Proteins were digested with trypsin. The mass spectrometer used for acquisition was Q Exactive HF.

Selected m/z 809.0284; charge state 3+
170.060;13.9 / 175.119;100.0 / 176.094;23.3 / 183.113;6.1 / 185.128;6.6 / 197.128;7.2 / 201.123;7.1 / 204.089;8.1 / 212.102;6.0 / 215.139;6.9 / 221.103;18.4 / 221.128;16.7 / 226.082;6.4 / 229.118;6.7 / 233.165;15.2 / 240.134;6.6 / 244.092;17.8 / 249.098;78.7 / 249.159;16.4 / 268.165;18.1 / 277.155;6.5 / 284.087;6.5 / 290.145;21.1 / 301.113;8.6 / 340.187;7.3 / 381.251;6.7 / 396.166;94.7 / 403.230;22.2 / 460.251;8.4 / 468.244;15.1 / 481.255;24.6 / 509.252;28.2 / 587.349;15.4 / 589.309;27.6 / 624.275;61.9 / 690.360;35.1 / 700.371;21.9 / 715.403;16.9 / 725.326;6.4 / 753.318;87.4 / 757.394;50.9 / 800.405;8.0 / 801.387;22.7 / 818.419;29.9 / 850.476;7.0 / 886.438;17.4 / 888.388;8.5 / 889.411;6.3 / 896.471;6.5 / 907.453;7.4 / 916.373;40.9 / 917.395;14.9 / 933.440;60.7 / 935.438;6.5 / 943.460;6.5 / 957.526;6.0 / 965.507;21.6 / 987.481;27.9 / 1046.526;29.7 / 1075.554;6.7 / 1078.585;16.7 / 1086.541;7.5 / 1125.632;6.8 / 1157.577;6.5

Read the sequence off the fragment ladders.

Precursor m/z = 809.0284, charge = 3+, neutral mass = 2424.063 Da.

The y ions, taken from the C-terminus, build up from water plus a proton (19.018):
y1 175.119: +156.101 = R
y2 290.145: +115.026 = D
y3 403.230: +113.085 = L/I
y4 589.309: +186.079 = W
y5 690.360: +101.051 = T
y6 818.419: +128.059 = Q
y7 933.440: +115.021 = D
y8 1046.526: +113.086 = L/I
From the last y ion up to MH+: 1378.54 = a stretch that the mass alone does not identify

Start at 1.007 (a proton) and follow the b series from the N-terminus:
b2 249.098: +248.091 = maybe M(+15.99) + T; order not shown
b3 396.166: +147.068 = F
b4 509.252: +113.086 = L/I
b5 624.275: +115.023 = D
b6 753.318: +129.043 = E
b7 916.373: +163.055 = Y

Joining the ladders at b 916.373 and y 1046.526: 463.18 = a stretch that the mass alone does not identify

The steps fix [248.091 Da]FLDEY[463.18 Da]LDQTWLDR, where a mass stands for residues that they leave open. Mass does not tell L from I, so L stands for either.

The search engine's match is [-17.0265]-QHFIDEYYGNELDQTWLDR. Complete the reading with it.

Gap 248.091 -> [-17.0265]-QH (248.091)
Gap 463.18 -> YGNE (463.170)
Whole peptide: calculated 2424.066 Da, measured 2424.063.

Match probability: 0.99
Explained peaks: 175.119 (y1+) | 201.123 (internal ID-CO) | 221.103 (a2+) | 226.082 (internal NE-H2O) | 229.118 (internal ID) | 244.092 (internal NE) | 249.098 (b2+) | 290.145 (y2+) | 301.113 (internal GNE) | 396.166 (b3+) | 403.230 (y3+) | 481.255 (a4+) | 509.252 (b4+) | 589.309 (y4+) | 624.275 (b5+) | 690.360 (y5+) | 725.326 (a6+) | 753.318 (b6+) | 800.405 (y6-H2O+) | 801.387 (y6-NH3+) | 818.419 (y6+) | 888.388 (a7+) | 916.373 (b7+) | 933.440 (y7+) | 1046.526 (y8+)